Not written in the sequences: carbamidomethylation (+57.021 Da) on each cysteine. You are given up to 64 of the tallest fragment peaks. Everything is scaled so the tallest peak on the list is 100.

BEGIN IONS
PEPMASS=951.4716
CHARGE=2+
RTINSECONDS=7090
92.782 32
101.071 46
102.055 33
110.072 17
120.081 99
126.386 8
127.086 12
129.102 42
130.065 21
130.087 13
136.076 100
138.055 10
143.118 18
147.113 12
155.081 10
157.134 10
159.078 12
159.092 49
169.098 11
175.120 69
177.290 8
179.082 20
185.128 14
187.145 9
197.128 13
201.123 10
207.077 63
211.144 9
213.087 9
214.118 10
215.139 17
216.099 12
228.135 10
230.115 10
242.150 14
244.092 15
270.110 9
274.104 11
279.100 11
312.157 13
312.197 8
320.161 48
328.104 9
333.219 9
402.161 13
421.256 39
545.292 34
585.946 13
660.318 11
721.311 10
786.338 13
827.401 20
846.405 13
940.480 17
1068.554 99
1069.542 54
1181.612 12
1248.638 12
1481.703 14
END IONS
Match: (carb)-YITGDQLGALYQDFVR (prob. 99%)
Modifications: carbamylation on the N-terminus; Chemical formula: C86H128N22O27; Calculated monoisotopic mass: 1900.9319 Da; Error: -1.7 ppm; Matched intensity: 59%; Bonds covered: 8 of 15; Protein: Gamma-enolase (ENO2, P09104); Organism: Homo sapiens; Stretches of unproven order: T3-Q6, G8-A9, Y11-D13, F14-V15
Assignments:
  175.120 y1
  421.256 y3
  827.401 y6
  940.480 y7
  1068.554 y9
  1181.612 y10
  207.077 b1
  320.161 b2
  721.311 b6
  1481.703 b13
  179.082 a1
  157.134 internal AL-CO
  159.078 internal TG
  185.128 internal AL
  187.145 internal IT-CO
  197.128 internal IT-H2O
  215.139 internal IT
  216.099 internal DQ-CO
  242.150 internal QL
  244.092 internal DQ
  274.104 internal TGD
  402.161 internal TGDQ
  101.071 immonium Q
  120.081 immonium F
  136.076 immonium Y

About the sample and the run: Taxon: Homo sapiens. The sample: material: exosomes. The digest was prepared with trypsin. Fragmentation mode: HCD.